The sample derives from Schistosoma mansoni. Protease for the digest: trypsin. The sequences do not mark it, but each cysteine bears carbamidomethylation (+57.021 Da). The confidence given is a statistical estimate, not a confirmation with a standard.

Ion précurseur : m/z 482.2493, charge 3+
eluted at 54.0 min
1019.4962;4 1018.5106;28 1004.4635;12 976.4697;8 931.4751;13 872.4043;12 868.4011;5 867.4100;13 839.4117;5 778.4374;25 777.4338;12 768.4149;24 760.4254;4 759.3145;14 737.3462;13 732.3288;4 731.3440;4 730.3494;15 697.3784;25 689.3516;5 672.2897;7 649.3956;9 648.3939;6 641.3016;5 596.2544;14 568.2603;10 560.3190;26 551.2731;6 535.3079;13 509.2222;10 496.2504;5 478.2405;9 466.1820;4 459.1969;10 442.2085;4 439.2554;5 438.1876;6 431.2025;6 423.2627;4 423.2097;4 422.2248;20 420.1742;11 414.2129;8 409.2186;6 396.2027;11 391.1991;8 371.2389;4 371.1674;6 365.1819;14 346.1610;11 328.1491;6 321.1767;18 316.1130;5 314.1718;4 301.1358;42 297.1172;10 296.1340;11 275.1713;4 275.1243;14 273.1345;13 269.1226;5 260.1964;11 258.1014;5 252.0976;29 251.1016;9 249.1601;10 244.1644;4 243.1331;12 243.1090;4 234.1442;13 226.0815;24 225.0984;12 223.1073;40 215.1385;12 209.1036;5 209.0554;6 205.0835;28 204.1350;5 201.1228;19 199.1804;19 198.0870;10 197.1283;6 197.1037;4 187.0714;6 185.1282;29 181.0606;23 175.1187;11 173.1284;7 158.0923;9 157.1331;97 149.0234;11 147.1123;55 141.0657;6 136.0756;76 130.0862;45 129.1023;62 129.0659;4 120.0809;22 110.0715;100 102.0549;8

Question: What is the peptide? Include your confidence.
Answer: QNALSYAHHYLK, 99%

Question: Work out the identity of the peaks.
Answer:
* 110.07 = imm. H
* 129.10 = y1-H2O
* 130.09 = y1-NH3
* 136.08 = imm. Y
* 147.11 = y1
* 225.10 = b2-H2O
* 226.08 = b2-NH3
* 243.11 = b2
* 260.20 = y2
* 296.13 = b3-H2O
* 297.12 = b3-NH3
* 346.16 = int AHH
* 409.22 = b4-H2O
* 414.21 = int HYL
* 423.26 = y3
* 438.19 = int HHY
* 459.20 = int SYAH
* 496.25 = b5-H2O
* 509.22 = int YAHH
* 551.27 = int HHYL
* 560.32 = y4
* 641.30 = b11-NH3 2+
* 697.38 = y5
* 730.35 = b7-H2O
* 768.41 = y6
* 867.41 = b8-H2O
* 868.40 = b8-NH3
* 931.48 = y7
* 1004.46 = b9-H2O
* 1018.51 = y8

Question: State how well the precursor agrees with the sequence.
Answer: Computed m/z 482.2492, giving +0.1 ppm error.

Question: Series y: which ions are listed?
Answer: y1, y2, y3, y4, y5, y6, y7 and y8.

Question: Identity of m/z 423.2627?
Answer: m/z 423.2627, ion y3, the last 3 residues (YLK), charge 1+.